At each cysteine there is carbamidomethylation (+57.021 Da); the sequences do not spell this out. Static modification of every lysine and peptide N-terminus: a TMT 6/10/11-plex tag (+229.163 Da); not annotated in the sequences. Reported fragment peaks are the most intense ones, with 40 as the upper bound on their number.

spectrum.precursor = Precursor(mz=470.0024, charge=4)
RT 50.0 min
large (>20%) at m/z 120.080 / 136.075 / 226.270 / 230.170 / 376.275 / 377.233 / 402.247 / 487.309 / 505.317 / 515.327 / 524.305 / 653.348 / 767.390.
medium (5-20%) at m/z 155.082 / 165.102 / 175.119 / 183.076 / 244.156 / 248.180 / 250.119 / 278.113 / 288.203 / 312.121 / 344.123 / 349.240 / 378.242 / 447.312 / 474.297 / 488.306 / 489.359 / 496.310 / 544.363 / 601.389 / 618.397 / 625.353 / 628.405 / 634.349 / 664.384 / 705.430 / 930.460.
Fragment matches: y1 376.28 | y2 505.32 | y3 618.40 | y4 705.43 | b1 377.23 | b2 524.31 | b3 653.35 | b4 767.39 | b5 930.46 | y2-H2O 487.31 | y2-H2O²⁺ 244.16 | a1 349.24 | a2 496.31 | a3 625.35 | NY-CO internal 250.12 | NY internal 278.11 | Imm-F 120.08 | Imm-Y 136.08 | intact tag 230.17
Likeliest peptide: FFENYNQSLEK
Reliability: confident
PTMs: only the fixed ones
Monoisotopic mass: 1875.9773 Da
Cleavages seen: 9 of 10
Protein match: Superkiller complex protein 3 (SKIC3, Q6PGP7)
Position in protein: 1316-1326

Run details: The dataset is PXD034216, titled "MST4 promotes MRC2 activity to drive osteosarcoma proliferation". Sample origin: Homo sapiens. Sample details: strain: SaOS-2; material: osteosarcoma cells; tmt mix: MST4 overexpression and empty vector control, three replicates each. enzyme=trypsin. For these measurements the instrument was Orbitrap Fusion and fragmentation was done by HCD.